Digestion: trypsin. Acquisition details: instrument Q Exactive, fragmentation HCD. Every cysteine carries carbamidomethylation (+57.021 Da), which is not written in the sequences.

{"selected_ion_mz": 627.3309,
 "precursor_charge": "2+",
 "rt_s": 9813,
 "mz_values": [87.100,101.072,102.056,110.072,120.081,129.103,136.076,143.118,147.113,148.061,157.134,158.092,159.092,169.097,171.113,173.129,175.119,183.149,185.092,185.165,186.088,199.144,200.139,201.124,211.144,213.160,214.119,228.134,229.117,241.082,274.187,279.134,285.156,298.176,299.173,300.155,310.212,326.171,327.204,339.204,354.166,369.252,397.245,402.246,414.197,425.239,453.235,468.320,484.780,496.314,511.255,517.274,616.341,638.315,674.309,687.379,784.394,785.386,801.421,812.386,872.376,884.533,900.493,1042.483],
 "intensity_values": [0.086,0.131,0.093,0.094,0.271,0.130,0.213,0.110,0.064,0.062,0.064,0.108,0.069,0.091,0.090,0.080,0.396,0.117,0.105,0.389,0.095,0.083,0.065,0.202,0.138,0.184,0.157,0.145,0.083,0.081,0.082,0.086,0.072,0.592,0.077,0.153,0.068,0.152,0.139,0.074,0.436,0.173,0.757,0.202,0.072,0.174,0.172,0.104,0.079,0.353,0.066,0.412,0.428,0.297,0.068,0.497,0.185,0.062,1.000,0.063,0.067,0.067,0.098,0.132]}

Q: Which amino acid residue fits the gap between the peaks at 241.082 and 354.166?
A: The distance between the peaks is 113.084, which fits the residue mass of leucine or isoleucine (L/I), 113.084.

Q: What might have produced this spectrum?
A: [Gln->pyro-Glu]-QELVNAVDQVR [99%]

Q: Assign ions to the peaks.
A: 101.072 = imm Q, 102.056 = imm E, 158.092 = y1-NH3, 175.119 = y1, 241.082 = b2, 274.187 = y2, 285.156 = VNA internal, 326.171 = a3, 327.204 = LVN internal, 354.166 = b3, 402.246 = y3, 414.197 = AVDQ internal, 425.239 = a4, 453.235 = b4, 517.274 = y4, 616.341 = y5, 638.315 = b6, 687.379 = y6, 784.394 = y7-NH3, 801.421 = y7, 900.493 = y8

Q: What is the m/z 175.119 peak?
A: The annotation at m/z 175.119 is y1, which stands for the last residue (R), charge 1+.

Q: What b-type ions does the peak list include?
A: b2, b3, b4 and b6.

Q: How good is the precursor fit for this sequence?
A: The deviation from the calculated m/z of 627.3279 is +4.8 ppm.

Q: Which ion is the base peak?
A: That peak, m/z 801.421, is y7: the last 7 residues (NAVDQVR), charge 1+.